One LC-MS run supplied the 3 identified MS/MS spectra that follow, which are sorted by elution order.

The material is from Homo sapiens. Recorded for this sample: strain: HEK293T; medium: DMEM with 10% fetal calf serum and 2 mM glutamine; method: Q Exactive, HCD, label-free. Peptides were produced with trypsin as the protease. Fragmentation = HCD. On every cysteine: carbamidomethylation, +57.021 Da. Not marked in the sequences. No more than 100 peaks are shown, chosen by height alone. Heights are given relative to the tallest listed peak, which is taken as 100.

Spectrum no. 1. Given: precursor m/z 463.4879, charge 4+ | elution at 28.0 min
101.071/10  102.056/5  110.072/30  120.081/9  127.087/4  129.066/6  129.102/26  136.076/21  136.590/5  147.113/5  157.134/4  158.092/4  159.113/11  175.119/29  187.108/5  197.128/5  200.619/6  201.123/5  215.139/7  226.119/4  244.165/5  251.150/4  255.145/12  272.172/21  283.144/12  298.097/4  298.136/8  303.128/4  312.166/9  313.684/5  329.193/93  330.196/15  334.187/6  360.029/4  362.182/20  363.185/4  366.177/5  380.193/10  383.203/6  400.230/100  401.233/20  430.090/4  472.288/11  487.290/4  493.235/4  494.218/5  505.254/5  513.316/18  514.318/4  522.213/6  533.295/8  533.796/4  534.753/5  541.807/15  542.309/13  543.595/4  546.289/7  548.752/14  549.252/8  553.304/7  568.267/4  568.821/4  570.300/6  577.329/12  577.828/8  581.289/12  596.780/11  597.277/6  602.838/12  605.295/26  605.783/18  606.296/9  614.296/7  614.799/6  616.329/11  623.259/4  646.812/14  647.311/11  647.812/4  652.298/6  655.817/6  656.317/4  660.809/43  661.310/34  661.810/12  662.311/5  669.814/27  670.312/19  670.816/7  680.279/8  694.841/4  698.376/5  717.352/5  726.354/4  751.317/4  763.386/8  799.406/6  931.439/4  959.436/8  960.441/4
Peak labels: y1 +R (175.119), y2 +P (272.172), y2++ (136.590), y3 +G (329.193), y4 +A (400.230), y4++ (200.619), y5 +L (513.316), y10++ (541.807), y11++ +A (577.329), b3 +Q[Deamidated]LH (380.193), b11++ (605.783), b12++ +Q (669.814), b13++ +L (726.354), y1-NH3 (158.092), y2-NH3 (255.145), y3-NH3 (312.166), y4-NH3 (383.203), y10-NH3++ (533.295), b3-H2O (362.182), b4-H2O (522.213), b5-H2O (623.259), b6-H2O (680.279), b7-H2O (751.317), b10-H2O++ (568.267), b11-H2O++ (596.780), b12-H2O++ (660.809), b13-H2O++ (717.352), a1 (102.056), a2 (215.139), internal GA (129.066), internal AGP (226.119), internal LH (251.150), internal HC (298.097), immonium Q (101.071), immonium H (110.072), y3 isotope (330.196), b3-H2O isotope (363.185), y4 isotope (401.233), y5 isotope (514.318), y10-NH3++ isotope (533.796), y10++ isotope (542.309), y11++ isotope (577.828), b11-H2O++ isotope (597.277), b12-H2O++ isotope (661.310), b12-H2O++ 2nd isotope (661.810), b12-H2O++ 3rd isotope (662.311), b12++ isotope (670.312), b12++ 2nd isotope (670.816)
First choice: Q[Deamidated]LHCTGALRDGQLAGPR [very strong, 99%]
Modified residues: deamidation on Q1; Explained intensity: 65%; Species: Homo sapiens; Stretches of unproven order: Q1-H3, C4-G6, L8-G11

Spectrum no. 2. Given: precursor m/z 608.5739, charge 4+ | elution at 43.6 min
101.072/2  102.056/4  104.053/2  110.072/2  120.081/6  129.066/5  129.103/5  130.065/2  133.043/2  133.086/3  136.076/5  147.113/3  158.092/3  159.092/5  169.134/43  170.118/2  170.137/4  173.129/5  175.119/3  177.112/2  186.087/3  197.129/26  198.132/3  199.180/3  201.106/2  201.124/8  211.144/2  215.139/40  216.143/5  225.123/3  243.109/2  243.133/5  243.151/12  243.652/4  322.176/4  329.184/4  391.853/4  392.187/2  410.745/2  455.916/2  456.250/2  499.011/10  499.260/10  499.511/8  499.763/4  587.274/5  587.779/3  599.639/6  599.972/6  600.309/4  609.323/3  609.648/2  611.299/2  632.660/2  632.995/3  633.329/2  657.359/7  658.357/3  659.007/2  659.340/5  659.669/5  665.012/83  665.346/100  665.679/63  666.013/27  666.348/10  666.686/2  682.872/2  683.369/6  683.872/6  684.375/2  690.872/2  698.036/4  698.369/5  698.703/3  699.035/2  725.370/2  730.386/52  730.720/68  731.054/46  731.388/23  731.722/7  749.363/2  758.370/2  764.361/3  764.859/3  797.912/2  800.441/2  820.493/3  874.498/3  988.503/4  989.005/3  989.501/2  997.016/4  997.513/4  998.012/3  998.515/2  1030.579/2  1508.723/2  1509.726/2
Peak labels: y1 +R (175.119), y4++ +RGP (243.151), y11++ (587.274), y11+++ (391.853), y14++ +PAW (764.361), y16+++ +LR (599.639), y17+++ +V (632.660), y18++ +P (997.016), y18+++ (665.012), y19+++ +V (698.036), y20+++ +P (730.386), b2 +EI (243.133), y1-NH3 (158.092), y7-NH3 (725.370), y18-NH3++ (988.503), b2-H2O (225.123), b3-H2O (322.176), a1 (102.056), a2 (215.139), internal PV-CO (169.134), internal PV (197.129), internal IP (211.144), immonium C(cam) (133.043), immonium W (159.092), internal PV-CO isotope (170.137), internal PV isotope (198.132), a2 isotope (216.143), y4++ isotope (243.652), y11+++ isotope (392.187), y11++ isotope (587.779), y16+++ isotope (599.972), y16+++ 2nd isotope (600.309), y17+++ isotope (632.995), y17+++ 2nd isotope (633.329), y18+++ isotope (665.346), y18+++ 2nd isotope (665.679), y18+++ 3rd isotope (666.013), y19+++ isotope (698.369), y19+++ 2nd isotope (698.703), y19+++ 3rd isotope (699.035), y20+++ isotope (730.720), y20+++ 2nd isotope (731.054), y20+++ 3rd isotope (731.388), y14++ isotope (764.859), y18-NH3++ isotope (989.005), y18-NH3++ 2nd isotope (989.501), y18++ isotope (997.513), y18++ 2nd isotope (998.012), y18++ 3rd isotope (998.515)
First choice: EIPVPVLRPAWPCSSAADRGPR [strong, 90%]
Modified residues: only the fixed ones; Explained intensity: 79%; Species: Homo sapiens; Stretches of unproven order: E1-I2, L7-R8, P9-W11, P12-D18, R19-P21

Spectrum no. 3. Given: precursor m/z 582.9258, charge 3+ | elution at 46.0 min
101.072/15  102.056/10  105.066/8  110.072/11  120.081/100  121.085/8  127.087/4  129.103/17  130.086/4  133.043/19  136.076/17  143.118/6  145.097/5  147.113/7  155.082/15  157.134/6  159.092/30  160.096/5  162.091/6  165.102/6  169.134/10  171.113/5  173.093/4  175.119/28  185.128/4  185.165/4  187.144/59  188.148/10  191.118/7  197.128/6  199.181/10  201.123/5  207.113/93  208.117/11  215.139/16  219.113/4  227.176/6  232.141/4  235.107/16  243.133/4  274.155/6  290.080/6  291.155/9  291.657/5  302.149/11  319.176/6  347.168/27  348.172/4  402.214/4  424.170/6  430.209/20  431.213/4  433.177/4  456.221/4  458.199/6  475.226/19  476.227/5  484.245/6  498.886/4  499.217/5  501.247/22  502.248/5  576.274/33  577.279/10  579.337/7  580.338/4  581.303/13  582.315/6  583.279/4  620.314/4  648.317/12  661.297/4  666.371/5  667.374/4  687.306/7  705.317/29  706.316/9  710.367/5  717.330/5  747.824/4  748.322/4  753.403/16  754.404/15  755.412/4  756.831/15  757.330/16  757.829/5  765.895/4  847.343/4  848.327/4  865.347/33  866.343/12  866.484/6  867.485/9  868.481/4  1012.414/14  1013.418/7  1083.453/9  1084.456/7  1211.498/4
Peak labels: y1 +R (175.119), y3 +GD (347.168), y4 +Q (475.226), y5 +T (576.274), y6 +E (705.317), y7 +C (865.347), y7++ (433.177), y8 +F (1012.414), y9 +A (1083.453), y13++ (756.831), b2 +SF (235.107), y4-NH3 (458.199), y6-H2O (687.306), y7-H2O (847.343), y7-NH3 (848.327), y7-H2O++ (424.170), y13-H2O++ (747.824), b7-H2O (717.330), a2 (207.113), internal PG-CO (127.087), internal PG (155.082), internal AF-CO (191.118), internal AF (219.113), internal CE (290.080), internal FPG (302.149), internal PGFQ (430.209), internal PGFQA (501.247), internal PGFQAF (648.317), immonium Q (101.072), immonium E (102.056), immonium F (120.081), immonium C(cam) (133.043), immonium F isotope (121.085), a2 isotope (208.117), y3 isotope (348.172), internal PGFQ isotope (431.213), y4 isotope (476.227), internal PGFQA isotope (502.248), y5 isotope (577.279), y6 isotope (706.316), y13-H2O++ isotope (748.322), y13++ isotope (757.330), y13++ 2nd isotope (757.829), y8 isotope (1013.418), y9 isotope (1084.456)
First choice: SFPGFQAFCETQGDR [very strong, 99%]
Modified residues: only the fixed ones; Explained intensity: 61%; Species: Homo sapiens; Stretches of unproven order: S1-F2, P3-Q6, G13-D14